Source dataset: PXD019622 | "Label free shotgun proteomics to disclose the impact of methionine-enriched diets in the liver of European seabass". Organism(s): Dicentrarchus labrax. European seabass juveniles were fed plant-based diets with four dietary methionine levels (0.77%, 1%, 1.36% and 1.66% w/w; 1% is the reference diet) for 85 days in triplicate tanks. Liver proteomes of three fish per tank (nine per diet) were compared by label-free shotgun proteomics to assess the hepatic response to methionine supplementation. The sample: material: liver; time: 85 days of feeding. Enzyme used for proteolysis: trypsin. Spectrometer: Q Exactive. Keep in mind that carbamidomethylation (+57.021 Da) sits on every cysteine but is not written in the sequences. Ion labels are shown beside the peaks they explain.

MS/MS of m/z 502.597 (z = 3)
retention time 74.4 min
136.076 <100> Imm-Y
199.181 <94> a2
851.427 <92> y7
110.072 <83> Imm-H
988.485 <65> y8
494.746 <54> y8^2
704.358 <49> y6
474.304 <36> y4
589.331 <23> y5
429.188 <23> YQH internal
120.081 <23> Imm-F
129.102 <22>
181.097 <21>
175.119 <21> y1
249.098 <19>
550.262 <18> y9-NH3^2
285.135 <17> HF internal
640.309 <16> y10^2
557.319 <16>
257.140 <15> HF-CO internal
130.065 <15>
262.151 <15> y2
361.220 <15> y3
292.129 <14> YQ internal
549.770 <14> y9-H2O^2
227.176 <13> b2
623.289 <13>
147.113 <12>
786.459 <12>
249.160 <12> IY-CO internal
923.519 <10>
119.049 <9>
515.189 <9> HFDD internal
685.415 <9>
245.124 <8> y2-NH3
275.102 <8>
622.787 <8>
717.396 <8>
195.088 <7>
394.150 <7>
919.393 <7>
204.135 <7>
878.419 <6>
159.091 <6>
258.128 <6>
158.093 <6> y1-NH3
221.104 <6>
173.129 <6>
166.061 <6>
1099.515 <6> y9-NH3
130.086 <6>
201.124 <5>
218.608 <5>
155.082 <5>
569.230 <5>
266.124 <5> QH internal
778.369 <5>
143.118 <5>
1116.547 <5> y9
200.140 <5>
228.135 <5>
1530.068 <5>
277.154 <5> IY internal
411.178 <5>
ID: IIYQHFDDLVSR
Reliability: 0.99
Also possible: nothing close
Explained intensity: 74%; Bond coverage: 10 of 11; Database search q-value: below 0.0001; Organism: Dicentrarchus labrax; Precursor neutral mass: 1504.769 Da; Residues whose order the peaks leave open: none